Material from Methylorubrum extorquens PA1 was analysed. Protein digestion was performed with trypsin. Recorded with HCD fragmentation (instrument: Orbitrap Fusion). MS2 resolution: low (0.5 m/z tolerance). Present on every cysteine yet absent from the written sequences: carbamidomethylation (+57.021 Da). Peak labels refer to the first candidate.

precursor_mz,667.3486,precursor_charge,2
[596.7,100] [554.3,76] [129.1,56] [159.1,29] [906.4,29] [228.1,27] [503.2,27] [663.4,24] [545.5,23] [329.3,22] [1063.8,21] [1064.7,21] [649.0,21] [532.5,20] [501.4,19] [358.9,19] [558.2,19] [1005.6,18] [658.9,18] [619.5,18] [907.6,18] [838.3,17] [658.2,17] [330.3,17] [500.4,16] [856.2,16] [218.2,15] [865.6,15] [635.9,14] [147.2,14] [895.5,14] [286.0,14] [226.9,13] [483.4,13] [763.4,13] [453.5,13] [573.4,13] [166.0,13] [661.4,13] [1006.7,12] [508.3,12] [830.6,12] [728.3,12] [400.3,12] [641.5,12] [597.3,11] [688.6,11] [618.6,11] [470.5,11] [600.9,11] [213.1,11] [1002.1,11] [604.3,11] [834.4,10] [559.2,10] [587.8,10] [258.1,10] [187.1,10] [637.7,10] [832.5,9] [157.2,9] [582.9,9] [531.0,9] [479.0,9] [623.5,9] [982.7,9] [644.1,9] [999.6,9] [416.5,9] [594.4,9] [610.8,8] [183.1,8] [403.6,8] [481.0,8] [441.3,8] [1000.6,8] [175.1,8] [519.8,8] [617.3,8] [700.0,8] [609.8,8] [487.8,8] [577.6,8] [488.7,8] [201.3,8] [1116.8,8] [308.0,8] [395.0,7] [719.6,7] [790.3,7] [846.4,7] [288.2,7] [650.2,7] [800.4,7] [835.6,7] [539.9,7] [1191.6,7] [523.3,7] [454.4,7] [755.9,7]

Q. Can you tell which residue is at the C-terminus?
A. Lysine [K].

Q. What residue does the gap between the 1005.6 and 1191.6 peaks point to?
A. The spacing comes out at 186.0. That corresponds to tryptophan (W), residue mass 186.1.

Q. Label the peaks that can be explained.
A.
y1-H2O 129.1
y1 147.2
W immonium 159.1
y2-NH3 201.3
y2 218.2
b3 329.3
a4 400.3
y5 500.4
b9 2+ 523.3
y10 2+ 596.7
y6 663.4
b7 834.4
y8 906.4
y8 M+1 907.6
y9 1005.6
y9 M+1 1006.7
y10 1191.6

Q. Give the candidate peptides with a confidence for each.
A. AAWVDKYPNAAK
P(correct): 0.99
Could also be: none close

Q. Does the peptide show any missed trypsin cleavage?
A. 1 skipped, after K6.